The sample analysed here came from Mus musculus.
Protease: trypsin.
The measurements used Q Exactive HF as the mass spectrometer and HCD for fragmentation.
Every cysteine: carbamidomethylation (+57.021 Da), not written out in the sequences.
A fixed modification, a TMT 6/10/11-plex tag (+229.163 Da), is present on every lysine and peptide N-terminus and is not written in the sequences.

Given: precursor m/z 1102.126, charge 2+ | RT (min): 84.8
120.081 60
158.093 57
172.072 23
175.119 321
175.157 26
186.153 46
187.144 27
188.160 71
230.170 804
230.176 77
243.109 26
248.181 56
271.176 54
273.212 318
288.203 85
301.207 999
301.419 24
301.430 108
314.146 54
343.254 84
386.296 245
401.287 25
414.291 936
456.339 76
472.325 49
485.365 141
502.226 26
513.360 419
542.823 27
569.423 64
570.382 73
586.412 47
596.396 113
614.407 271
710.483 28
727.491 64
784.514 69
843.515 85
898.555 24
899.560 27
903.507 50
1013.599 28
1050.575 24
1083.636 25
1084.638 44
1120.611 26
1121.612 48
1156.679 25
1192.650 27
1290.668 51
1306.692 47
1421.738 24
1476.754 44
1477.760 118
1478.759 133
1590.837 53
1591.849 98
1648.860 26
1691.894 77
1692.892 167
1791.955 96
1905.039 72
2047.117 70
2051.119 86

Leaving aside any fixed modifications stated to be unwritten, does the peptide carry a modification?
No, there is none to report.

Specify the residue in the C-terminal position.
Arginine, written R.

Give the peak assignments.
mz,ion
175.12,y1
288.20,y2
401.29,y3
472.33,y4
1120.61,y10
1476.75,y14
301.21,b1
414.29,b2
513.36,b3
614.41,b4
727.49,b5
784.51,b6
898.56,b7
1083.64,b9
158.09,y1-NH3
271.18,y2-NH3
596.40,b4-H2O
273.21,a1
386.30,a2
485.37,a3
586.41,a4
172.07,internal GN
243.11,internal NQ
314.15,internal NQA
120.08,F immonium
230.17,intact tag
899.56,b7 isotope

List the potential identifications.
ALVTLGNNAAFSTNQAIIR
Confidence in the match: high

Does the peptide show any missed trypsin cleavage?
No missed cleavages.

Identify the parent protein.
Armadillo repeat-containing protein 10 (Armc10, Q9D0L7), residues 80 to 98.

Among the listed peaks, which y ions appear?
y1, y2, y3, y4, y10 and y14.